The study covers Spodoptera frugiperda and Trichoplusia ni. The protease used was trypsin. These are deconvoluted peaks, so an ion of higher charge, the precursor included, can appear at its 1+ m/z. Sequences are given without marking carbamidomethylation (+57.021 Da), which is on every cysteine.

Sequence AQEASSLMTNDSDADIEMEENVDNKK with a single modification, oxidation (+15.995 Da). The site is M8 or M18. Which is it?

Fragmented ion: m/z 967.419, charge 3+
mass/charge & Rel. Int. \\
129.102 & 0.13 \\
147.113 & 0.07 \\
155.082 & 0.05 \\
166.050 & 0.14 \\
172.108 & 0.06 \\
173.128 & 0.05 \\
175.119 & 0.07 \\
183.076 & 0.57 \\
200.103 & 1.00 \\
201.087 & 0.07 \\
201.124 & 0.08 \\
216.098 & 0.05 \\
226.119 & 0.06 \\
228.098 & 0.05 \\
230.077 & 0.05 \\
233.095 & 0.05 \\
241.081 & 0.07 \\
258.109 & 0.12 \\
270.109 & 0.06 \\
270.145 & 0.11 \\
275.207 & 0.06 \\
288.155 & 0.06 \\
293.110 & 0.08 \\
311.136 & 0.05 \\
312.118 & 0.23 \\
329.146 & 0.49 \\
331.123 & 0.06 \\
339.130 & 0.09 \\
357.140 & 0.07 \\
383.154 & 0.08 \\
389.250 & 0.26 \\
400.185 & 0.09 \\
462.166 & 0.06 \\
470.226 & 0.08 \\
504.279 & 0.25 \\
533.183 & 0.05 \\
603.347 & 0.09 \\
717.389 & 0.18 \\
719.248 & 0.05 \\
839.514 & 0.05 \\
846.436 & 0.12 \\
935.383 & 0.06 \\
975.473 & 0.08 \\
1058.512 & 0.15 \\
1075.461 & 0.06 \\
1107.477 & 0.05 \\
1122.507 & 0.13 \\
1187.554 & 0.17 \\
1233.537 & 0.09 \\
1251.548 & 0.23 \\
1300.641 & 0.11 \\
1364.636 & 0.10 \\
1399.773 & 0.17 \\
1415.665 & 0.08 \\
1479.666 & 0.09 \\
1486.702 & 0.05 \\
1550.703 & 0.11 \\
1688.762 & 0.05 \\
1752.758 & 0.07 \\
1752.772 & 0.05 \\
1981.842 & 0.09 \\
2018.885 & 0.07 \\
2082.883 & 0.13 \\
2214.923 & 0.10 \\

The answer is M18, corresponding to AQEASSLMTNDSDADIEM[Oxidation]EENVDNKK. Ion evidence (y9 at 1122.507, y10 at 1251.548 and y18 at 2082.883) fits M18, not M8.

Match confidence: near certain
Marked peaks: 147.113 = y1 +K | 275.207 = y2 +K | 389.250 = y3 +N | 504.279 = y4 +D | 603.347 = y5 +V | 717.389 = y6 +N | 846.436 = y7 +E | 975.473 = y8 +E | 1122.507 = y9 +M[Oxidation] | 1251.548 = y10 +E | 1364.636 = y11 +I | 1479.666 = y12 +D | 1550.703 = y13 +A | 1752.758 = y15 +SD | 1981.842 = y17 +ND | 2082.883 = y18 +T | 200.103 = b2 +AQ | 329.146 = b3 +E | 400.185 = b4 +A | 129.102 = y1-H2O | 1058.512 = y9-CH4SO | 1187.554 = y10-CH4SO | 1233.537 = y10-H2O | 1300.641 = y11-CH4SO | 1415.665 = y12-CH4SO | 1486.702 = y13-CH4SO | 1688.762 = y15-CH4SO | 2018.885 = y18-CH4SO | 183.076 = b2-NH3 | 311.136 = b3-H2O | 312.118 = b3-NH3 | 383.154 = b4-NH3 | 172.108 = a2 | 173.128 = internal SL-CO | 201.087 = internal EA | 201.124 = internal SL | 216.098 = internal TN | 230.077 = internal ND | 233.095 = internal MT | 258.109 = internal QE | 270.145 = internal SSL-H2O | 288.155 = internal SSL | 331.123 = internal TND | 462.166 = internal MTND